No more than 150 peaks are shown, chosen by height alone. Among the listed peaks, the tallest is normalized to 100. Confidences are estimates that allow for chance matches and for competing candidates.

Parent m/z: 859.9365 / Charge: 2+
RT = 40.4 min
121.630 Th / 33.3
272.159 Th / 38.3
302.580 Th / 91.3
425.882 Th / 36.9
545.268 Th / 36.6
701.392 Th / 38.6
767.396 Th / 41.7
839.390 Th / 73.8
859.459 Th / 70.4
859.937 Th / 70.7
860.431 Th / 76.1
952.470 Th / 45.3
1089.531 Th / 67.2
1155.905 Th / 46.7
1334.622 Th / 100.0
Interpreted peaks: y7 = 839.390 | y8 = 952.470 | y9 = 1089.531 | y9++ = 545.268 | y12 = 1334.622 | b3 = 272.159 | b8 = 767.396 | precursor++ = 859.937 | precursor++ M+1 = 860.431
Assignment: GITISSAHIEYATEAR - 90%
Calculated monoisotopic mass: 1717.8635 Da | Precursor mass error: -2.9 ppm | Intensity explained: 63% | Cleavages seen: 5 of 15 | Residues the ladder does not order: G1-T3, S5-A7, E10-R16

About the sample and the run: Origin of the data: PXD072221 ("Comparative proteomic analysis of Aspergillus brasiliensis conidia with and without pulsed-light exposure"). The specimen is from Aspergillus brasiliensis CBS 101740. Experimental condition: strain: CBS 101740; material: conidia; treatment: untreated control; dose: 0 J/cm2. Proteolytic enzyme: trypsin. Instrument of acquisition: Q Exactive HF.